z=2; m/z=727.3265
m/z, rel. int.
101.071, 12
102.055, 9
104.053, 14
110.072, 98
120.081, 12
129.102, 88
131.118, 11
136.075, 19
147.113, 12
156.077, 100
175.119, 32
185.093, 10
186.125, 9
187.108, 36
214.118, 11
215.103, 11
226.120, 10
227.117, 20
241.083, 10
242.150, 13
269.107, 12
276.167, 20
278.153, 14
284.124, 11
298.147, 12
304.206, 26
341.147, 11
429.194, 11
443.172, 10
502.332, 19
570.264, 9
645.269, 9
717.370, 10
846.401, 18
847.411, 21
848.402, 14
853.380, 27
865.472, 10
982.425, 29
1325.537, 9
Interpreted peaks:
156.077 y1
227.117 y2
298.147 y3
429.194 y4
645.269 y6
1325.537 y11
276.167 b2
101.071 imm. Q
102.055 imm. E
104.053 imm. M
110.072 imm. H
120.081 imm. F
Potential peptides:
1. KFEEFQTDMAAH 99%
Monoisotopic mass: 1452.6344 Da
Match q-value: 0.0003
Precursor neutral mass: 1452.638 Da

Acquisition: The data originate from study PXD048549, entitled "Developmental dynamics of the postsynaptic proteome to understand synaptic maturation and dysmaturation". Species in the dataset: Callithrix jacchus and Mus musculus. Sample conditions: health: normal; time: adult; extract: postsynaptic density fraction. Proteolysis was carried out with trypsin. Instrument = Q Exactive HF-X; fragmentation = HCD.